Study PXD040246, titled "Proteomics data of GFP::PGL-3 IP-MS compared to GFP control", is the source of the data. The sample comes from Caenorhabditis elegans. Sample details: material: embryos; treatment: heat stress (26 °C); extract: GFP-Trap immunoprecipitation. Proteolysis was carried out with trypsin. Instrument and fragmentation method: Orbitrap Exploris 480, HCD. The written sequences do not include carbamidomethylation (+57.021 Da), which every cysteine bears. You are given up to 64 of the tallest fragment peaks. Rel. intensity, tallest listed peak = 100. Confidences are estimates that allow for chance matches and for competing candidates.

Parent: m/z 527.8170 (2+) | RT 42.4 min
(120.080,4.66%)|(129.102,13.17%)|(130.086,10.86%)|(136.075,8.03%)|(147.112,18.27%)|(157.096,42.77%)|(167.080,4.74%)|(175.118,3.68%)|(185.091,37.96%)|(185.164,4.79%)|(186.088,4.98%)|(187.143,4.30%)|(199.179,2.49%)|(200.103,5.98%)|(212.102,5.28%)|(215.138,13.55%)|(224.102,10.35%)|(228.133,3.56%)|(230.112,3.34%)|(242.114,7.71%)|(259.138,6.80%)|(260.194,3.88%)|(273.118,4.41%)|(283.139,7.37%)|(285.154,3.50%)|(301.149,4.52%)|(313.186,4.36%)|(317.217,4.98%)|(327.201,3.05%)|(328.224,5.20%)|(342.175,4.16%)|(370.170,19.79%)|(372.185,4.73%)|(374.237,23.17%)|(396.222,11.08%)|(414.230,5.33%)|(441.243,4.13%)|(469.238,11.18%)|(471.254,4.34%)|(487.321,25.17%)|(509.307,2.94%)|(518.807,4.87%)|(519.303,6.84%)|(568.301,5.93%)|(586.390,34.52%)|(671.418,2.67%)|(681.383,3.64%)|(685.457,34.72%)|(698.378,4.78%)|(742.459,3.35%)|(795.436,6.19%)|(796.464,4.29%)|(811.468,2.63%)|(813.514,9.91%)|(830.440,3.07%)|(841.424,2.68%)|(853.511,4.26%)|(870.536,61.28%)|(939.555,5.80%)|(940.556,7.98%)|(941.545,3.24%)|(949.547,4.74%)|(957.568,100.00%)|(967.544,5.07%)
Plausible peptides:
* PSGQVVLGGIK | 65%
* PSGQVVLGGLK | 30%
Fragment ions under the best match:
y1-H2O 129.102
y1-NH3 130.086
y1 147.112
a2 157.096
b2-H2O 167.080
b2 185.091
internal-GQ 186.088
b3-H2O 224.102
internal-QV 228.133
b3 242.114
y2 260.194
internal-SGQ 273.118
internal-GQV 285.154
y3 317.217
internal-QVV 327.201
a4 342.175
b4 370.170
internal-SGQV 372.185
y4 374.237
a5 441.243
b5 469.238
y5 487.321
prec-H2O++ 518.807
prec-NH3++ 519.303
b6 568.301
y6 586.390
b7 681.383
y7 685.457
b9 795.436
y8 813.514
y9-NH3 853.511
y9 870.536
y10-H2O 939.555
y10 957.568